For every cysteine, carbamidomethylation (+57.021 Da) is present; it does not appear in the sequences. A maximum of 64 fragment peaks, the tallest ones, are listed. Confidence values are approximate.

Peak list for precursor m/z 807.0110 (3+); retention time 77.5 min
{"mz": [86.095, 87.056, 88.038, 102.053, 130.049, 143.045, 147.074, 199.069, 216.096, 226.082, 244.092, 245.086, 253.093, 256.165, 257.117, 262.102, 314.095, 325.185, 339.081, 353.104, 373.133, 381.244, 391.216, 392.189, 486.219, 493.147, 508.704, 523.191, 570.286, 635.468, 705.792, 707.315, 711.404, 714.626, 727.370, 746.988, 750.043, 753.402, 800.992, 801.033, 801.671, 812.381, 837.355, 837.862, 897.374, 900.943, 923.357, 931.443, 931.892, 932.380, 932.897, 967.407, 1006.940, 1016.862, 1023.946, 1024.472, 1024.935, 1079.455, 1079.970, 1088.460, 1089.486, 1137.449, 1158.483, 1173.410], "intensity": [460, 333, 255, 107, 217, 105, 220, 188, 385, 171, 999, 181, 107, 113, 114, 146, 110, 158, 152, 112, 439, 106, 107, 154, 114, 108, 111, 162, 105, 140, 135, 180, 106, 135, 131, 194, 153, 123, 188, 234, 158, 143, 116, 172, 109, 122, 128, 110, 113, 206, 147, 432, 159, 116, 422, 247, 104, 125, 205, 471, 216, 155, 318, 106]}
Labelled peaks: 147.074 is y1, 262.102 is y2, 1173.410 is y9, 931.892 is y15++, 967.407 is y16++, 1023.946 is y17++, 1088.460 is y18++, 244.092 is b2, 373.133 is b3, 486.219 is b4, 1079.455 is b18++, 130.049 is y1-NH3, 923.357 is y15-NH3++, 1079.970 is y18-NH3++, 226.082 is b2-H2O, 87.056 is a1, 216.096 is a2, 800.992 is prec-H2O+++, 253.093 is internal DH, 256.165 is internal LAA, 86.095 is immonium L/I, 88.038 is immonium D, 102.053 is immonium E
Ranking:
  NEELAANYLLDHMHEFDDDQ (fairly confident)
Modifications: none
Molecular formula: C103H147N27O39S
Mass error: +1.7 ppm
Backbone bonds with an ion: 7 of 19
Order not shown by the fragments: N1-E2, A6-D11, H12-D18

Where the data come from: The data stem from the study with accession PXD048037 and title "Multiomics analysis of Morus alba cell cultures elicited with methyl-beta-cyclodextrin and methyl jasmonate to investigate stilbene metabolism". Species: Morus alba. Enzyme: trypsin. Spectra were acquired by CID fragmentation; the instrument was 6550 iFunnel Q-TOF LC/MS.